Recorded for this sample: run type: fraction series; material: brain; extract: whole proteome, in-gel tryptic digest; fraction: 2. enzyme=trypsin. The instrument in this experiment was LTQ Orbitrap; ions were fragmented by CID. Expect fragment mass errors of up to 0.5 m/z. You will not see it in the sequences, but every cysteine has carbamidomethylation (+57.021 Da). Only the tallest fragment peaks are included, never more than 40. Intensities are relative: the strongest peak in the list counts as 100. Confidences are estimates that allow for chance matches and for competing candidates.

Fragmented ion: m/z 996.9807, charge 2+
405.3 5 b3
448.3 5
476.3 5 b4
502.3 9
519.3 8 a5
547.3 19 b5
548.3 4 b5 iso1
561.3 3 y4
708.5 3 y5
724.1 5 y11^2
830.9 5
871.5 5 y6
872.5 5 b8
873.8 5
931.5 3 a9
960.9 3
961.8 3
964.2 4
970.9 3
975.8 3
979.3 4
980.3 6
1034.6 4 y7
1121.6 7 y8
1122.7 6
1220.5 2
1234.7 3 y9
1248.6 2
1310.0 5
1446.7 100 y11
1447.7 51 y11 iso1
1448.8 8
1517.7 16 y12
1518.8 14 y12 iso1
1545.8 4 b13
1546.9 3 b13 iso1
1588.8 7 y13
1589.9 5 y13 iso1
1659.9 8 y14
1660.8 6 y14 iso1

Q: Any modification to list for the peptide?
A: Nope.

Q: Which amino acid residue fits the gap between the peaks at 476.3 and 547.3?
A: They sit 71.0 apart, and that matches alanine (A) (residue mass 71.0).

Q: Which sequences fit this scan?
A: WFAAAPDLSYYFIWDK
Reliability: 0.99
Could also be: -

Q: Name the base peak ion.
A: m/z 1446.7 is identified as y11, representing the last 11 residues (PDLSYYFIWDK), charge 1+.